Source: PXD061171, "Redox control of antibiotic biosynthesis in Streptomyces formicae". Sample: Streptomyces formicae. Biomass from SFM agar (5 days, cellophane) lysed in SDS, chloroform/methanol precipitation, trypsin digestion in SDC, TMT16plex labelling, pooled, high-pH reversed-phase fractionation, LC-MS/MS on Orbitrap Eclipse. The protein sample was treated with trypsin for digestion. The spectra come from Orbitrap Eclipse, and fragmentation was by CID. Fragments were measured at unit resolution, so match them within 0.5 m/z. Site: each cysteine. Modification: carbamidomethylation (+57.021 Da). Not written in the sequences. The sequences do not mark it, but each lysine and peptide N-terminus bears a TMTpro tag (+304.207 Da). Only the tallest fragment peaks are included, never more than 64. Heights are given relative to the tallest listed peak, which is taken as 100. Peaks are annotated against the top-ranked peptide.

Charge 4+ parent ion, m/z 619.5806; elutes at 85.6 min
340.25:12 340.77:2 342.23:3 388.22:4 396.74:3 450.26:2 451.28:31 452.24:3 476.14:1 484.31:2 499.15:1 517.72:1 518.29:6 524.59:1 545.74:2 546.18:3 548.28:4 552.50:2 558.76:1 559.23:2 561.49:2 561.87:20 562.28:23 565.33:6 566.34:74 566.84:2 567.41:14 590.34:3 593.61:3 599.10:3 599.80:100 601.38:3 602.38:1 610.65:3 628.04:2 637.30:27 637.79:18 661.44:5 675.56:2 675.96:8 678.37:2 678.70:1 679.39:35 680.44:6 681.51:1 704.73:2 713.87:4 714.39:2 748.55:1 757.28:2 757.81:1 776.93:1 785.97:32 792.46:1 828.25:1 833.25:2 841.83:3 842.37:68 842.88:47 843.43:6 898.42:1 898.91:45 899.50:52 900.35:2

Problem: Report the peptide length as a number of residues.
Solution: 15 amino acid residues.

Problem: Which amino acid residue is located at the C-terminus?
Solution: Lysine [K].

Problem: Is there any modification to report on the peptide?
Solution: Yep: oxidation on M1.

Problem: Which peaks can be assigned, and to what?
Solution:
y(3)++	340.25
y(1)+	451.28
y(2)-H2O+	548.28
y(2)+	566.34
y(3)-H2O+	661.44
y(3)+	679.39
y(3)+ M+1	680.44
b(8)++	713.87
b(10)++	785.97
b(11)++	842.37
b(12)++	898.91

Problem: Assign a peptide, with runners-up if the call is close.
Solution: M[Oxidation]CWHYNTLSGLILDK
Confidence in the match: 99%

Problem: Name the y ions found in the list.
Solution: y1, y2 and y3.

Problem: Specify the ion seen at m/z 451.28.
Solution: That's y(1)+ at m/z 451.28, in other words the last residue (K), charge 1+.

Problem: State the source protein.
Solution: Amine oxidase (KY5_6313, A0A291QHY4), residues 68 to 82.

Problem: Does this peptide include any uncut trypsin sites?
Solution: None.